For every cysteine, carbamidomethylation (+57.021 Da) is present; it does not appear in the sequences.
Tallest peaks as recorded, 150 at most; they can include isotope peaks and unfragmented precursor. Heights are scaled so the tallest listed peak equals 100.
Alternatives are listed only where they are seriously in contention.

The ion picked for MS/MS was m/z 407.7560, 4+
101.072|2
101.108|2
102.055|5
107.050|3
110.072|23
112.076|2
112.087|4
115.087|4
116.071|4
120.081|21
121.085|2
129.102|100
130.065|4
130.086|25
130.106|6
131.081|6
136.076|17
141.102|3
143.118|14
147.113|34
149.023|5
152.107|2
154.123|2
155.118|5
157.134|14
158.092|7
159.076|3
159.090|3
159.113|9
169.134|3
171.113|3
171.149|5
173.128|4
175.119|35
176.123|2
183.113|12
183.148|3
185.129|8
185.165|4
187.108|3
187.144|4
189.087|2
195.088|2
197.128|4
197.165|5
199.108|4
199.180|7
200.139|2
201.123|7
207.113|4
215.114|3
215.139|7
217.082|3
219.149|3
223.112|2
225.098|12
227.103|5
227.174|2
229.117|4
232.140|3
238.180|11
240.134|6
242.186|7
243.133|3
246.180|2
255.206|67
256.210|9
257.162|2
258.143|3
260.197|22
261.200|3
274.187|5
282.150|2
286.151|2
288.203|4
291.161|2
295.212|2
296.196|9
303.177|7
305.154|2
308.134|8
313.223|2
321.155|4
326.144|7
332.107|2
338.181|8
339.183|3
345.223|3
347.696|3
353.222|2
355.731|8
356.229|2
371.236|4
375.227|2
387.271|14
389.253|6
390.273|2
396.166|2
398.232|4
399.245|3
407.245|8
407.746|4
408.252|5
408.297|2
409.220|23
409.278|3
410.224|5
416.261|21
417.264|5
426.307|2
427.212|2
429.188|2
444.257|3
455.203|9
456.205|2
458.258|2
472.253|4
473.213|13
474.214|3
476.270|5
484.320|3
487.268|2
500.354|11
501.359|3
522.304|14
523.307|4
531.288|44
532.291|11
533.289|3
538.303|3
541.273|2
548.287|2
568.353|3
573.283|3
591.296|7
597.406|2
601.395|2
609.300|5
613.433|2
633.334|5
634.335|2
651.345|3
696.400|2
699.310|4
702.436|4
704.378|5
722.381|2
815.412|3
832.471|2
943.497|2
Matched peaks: 101.11 a1; 102.06 imm(E); 129.10 y1-H2O; 130.09 y1-NH3; 130.11 y1-H2O isotope; 147.11 y1; 183.11 b2-NH3; 200.14 b2; 242.19 y2-H2O; 260.20 y2; 261.20 y2 isotope; 295.21 b3-H2O; 296.20 b3-NH3; 313.22 b3; 375.23 y3; 426.31 b4; 458.26 y4-H2O; 472.25 y8-H2O++; 476.27 y4; 568.35 b10-NH3++; 573.28 y5-H2O; 591.30 y5; 704.38 y6; 832.47 y7; 943.50 y8-H2O
Likeliest peptide: KALLKLEKLDTDLK
Confidence: 90%
Next best: -
Modified residues: none; Formula: C74H134N18O22; Share of listed intensity explained: 26%; Cleavages seen: 10 of 13; Species: Homo sapiens; Neutral mass: 1626.995 Da

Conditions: Species of origin: Homo sapiens. The study maps proteome changes in primary human peripheral blood mononuclear cells after inflammatory stimulation and after additional treatment with the anti-inflammatory drug dexamethasone. This dataset holds only the cytoplasmic protein fractions of stimulated, dexamethasone-treated cells from three donors, each measured in several runs. Experimental condition: material: peripheral blood mononuclear cells; treatment: inflammatory stimulation plus dexamethasone; extract: cytoplasmic proteins. The proteins were cleaved with trypsin. Fragmentation was done with HCD.